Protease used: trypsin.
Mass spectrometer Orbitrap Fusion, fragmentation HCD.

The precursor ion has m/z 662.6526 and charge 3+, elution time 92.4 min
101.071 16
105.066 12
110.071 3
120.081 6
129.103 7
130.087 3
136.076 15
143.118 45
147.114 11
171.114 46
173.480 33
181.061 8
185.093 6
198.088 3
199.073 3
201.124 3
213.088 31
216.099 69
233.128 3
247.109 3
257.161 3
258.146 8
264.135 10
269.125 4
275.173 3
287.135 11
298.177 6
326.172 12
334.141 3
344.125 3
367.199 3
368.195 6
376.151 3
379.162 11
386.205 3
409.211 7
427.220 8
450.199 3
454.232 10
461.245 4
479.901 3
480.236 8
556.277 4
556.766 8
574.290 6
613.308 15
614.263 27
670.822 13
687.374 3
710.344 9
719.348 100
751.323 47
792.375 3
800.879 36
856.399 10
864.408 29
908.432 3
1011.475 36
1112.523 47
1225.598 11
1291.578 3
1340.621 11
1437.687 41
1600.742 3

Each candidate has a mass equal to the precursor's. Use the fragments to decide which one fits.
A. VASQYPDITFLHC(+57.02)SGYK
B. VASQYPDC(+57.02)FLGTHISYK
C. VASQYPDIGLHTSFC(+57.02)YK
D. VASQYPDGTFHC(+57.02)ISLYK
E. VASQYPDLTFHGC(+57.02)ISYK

Choose A, VASQYPDITFLHC(+57.02)SGYK. The b and y ions that match come to 20 for A, 13 for B, 15 for C, 13 for D and 17 for E.

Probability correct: 99%
Explained peaks: 101.071 -> imm(Q) | 110.071 -> imm(H) | 120.081 -> imm(F) | 129.103 -> y1-H2O | 130.087 -> y1-NH3 | 136.076 -> imm(Y) | 143.118 -> a2 | 147.114 -> y1 | 171.114 -> b2 | 185.093 -> internal PD-CO | 198.088 -> internal SQ-H2O | 213.088 -> internal PD | 216.099 -> internal SQ | 258.146 -> b3 | 269.125 -> internal ASQ-H2O | 287.135 -> internal ASQ | 326.172 -> internal PDI | 367.199 -> y3 | 368.195 -> b4-H2O | 376.151 -> internal YPD | 379.162 -> internal SQY | 386.205 -> b4 | 427.220 -> internal PDIT | 450.199 -> internal ASQY | 454.232 -> y4 | 556.766 -> y9²⁺ | 574.290 -> internal PDITF | 613.308 -> y10²⁺ | 614.263 -> y5 | 670.822 -> y11²⁺ | 687.374 -> internal PDITFL | 710.344 -> y12-H2O²⁺ | 719.348 -> y12²⁺ | 751.323 -> y6 | 800.879 -> y13²⁺ | 856.399 -> y14-NH3²⁺ | 864.408 -> y7 | 908.432 -> y15²⁺ | 1011.475 -> y8 | 1112.523 -> y9 | 1225.598 -> y10 | 1437.687 -> y12 | 1600.742 -> y13